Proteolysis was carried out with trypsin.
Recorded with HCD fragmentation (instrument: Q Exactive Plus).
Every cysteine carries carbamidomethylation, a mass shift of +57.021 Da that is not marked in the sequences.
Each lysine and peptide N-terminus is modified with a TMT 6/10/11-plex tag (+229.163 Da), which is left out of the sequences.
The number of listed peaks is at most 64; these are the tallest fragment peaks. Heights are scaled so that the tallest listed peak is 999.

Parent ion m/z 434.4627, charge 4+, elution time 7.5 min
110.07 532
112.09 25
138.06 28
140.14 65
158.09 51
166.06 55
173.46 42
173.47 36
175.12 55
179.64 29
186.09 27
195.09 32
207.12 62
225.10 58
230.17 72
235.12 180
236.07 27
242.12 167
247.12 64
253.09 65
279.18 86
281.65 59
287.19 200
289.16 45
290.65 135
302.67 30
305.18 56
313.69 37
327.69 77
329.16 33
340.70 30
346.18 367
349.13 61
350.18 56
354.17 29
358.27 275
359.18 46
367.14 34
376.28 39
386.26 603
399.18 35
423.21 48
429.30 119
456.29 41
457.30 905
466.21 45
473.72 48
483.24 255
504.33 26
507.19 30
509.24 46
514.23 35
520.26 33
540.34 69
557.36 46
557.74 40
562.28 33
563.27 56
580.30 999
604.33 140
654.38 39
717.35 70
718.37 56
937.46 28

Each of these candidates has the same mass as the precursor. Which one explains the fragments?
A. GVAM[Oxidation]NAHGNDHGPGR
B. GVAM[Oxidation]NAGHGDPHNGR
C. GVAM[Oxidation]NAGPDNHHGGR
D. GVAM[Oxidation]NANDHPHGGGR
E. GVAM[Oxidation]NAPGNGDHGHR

Option D, GVAM[Oxidation]NANDHPHGGGR.

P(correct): 0.99
Explained peaks:
- imm. H, 110.07
- imm. R-NH3, 112.09
- y1-NH3, 158.09
- y1, 175.12
- int(NA), 186.09
- int(HG), 195.09
- int(HP-CO), 207.12
- int(DH-CO), 225.10
- cleaved tag, 230.17
- int(HP), 235.12
- y5 2+, 242.12
- int(DH), 253.09
- b1, 287.19
- y3, 289.16
- y6 2+, 290.65
- y4-NH3, 329.16
- y4, 346.18
- a2, 358.27
- y7 2+, 359.18
- int(NDH), 367.14
- b2, 386.26
- a3, 429.30
- b3, 457.30
- y5-NH3, 466.21
- y9 2+, 473.72
- y5, 483.24
- y10 2+, 509.24
- b4-CH4SO, 540.34
- y11-NH3 2+, 557.74
- y6-NH3, 563.27
- y6, 580.30
- b4, 604.33
- b5-CH4SO, 654.38
- y7, 717.35
- b5, 718.37